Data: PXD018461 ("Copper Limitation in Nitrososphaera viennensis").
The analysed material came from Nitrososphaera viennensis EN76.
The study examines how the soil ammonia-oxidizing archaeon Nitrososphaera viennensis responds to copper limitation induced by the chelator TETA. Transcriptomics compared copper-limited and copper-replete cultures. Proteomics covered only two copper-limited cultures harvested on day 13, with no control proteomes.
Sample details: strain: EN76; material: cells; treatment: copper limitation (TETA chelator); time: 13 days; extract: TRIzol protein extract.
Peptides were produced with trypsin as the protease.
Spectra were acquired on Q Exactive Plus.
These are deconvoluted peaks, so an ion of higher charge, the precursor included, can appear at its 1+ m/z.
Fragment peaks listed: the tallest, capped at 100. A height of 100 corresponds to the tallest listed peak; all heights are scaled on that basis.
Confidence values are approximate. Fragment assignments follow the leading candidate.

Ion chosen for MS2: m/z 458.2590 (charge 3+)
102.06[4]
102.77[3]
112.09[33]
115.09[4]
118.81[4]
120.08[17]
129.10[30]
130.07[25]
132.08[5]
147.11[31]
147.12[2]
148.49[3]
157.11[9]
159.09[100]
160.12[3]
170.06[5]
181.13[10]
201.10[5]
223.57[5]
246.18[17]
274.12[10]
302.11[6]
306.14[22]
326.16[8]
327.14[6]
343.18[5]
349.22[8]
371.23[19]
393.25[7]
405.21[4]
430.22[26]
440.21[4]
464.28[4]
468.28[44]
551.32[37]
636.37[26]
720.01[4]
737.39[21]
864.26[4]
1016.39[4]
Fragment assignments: 147.11 y1 +K | 246.18 y2 +V | 393.25 y3 +F | 464.28 y4 +A | 551.32 y5 +S | 737.39 y6 +W | 371.23 b3 +KIE | 468.28 b4 +P | 636.37 b6 +PA | 129.10 y1-H2O | 274.12 internal-WS | 306.14 internal-SAF | 405.21 internal-SAFV | 102.06 imm. E | 120.08 imm. F | 159.09 imm. W
Best match: KIEPPAWSAFVK
How sure: high, 99%
Other candidates: none
Modifications: none; Elemental formula: C67H101N15O16; Calculated mass: 1371.7551 Da; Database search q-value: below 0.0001; Taxon: Nitrososphaera viennensis; Order not shown by the fragments: K1-E3, P5-A6